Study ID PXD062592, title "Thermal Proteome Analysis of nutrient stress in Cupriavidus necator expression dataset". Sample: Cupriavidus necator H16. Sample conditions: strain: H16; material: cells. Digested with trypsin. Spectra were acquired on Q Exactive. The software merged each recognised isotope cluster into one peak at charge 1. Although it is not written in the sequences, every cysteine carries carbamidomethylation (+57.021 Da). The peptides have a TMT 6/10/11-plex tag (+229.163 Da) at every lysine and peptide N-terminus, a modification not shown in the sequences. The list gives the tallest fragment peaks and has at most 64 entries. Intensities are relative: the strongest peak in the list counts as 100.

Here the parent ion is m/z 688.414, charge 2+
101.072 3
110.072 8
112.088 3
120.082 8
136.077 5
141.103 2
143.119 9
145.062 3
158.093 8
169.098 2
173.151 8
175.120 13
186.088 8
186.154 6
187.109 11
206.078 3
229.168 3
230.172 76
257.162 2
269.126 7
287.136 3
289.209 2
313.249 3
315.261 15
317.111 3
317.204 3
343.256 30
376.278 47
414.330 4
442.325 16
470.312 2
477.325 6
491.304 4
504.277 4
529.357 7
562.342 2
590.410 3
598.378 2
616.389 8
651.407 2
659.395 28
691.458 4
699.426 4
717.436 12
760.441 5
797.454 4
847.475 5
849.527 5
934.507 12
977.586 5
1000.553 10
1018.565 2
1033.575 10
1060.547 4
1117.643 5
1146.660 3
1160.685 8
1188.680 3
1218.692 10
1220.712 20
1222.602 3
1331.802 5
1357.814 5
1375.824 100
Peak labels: 376.278 (y1 +K), 491.304 (y2 +D), 562.342 (y3 +A), 659.395 (y4 +P), 760.441 (y5 +T), 847.475 (y6 +S), 934.507 (y7 +S), 1033.575 (y8 +V), 343.256 (b1 +L), 442.325 (b2 +V), 529.357 (b3 +S), 616.389 (b4 +S), 717.436 (b5 +T), 1000.553 (b8 +PAD), 598.378 (b4-H2O), 699.426 (b5-H2O), 315.261 (a1), 414.330 (a2), 1375.824 (prec), 230.172 (tag ion)
Sequence: LVSSTPADK (prob. 99%)
Modifications: only the fixed ones; Chemical formula: C55[13C]8H108N12[15N]2O19; Intensity explained: 64%; Protein match: Copper homeostasis periplasmic binding protein CopC (copC, Q0JZ59); Location: 29-37; Species: Cupriavidus necator; Neutral mass: 1374.813 Da; Order taken from the database: none